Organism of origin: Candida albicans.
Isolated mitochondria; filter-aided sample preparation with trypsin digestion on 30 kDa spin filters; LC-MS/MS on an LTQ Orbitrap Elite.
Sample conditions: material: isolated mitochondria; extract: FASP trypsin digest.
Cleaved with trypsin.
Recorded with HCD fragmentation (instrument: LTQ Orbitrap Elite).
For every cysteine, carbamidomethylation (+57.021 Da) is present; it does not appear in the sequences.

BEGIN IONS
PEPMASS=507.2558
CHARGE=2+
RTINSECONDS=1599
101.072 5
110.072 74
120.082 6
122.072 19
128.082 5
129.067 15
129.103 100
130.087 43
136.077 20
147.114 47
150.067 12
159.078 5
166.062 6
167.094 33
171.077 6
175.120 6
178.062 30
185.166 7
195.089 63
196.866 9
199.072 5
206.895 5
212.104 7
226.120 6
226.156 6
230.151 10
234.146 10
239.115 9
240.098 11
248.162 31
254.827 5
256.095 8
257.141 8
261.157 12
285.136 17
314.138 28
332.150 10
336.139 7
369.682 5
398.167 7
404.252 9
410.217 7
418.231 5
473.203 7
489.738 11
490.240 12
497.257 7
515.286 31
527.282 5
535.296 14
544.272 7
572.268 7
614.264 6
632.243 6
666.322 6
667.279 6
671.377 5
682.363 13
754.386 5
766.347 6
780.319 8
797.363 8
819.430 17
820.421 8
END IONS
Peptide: GHHFMGVTK - secure
Formula: C45H68N14O11S
Theoretical neutral mass: 1012.4913 Da
Precursor mass error: +5.7 ppm
Intensity explained: 59%
Protein match: Phospho-2-dehydro-3-deoxyheptonate aldolase, tyrosine-inhibited (ARO4, P79023)
Position in protein: 212-220
Organism: Candida albicans
Precursor neutral mass: 1012.497 Da
Peak identities: 110.072 (H immonium) | 120.082 (F immonium) | 129.103 (y1-H2O) | 130.087 (y1-NH3) | 147.114 (y1) | 167.094 (a2) | 195.089 (b2) | 230.151 (y2-H2O) | 248.162 (y2) | 257.141 (int HF-CO) | 285.136 (int HF) | 314.138 (b3-H2O) | 332.150 (b3) | 336.139 (int FMG) | 404.252 (y4) | 410.217 (y7 2+) | 473.203 (int HFMG) | 535.296 (y5) | 667.279 (b6) | 682.363 (y6) | 766.347 (b7) | 819.430 (y7)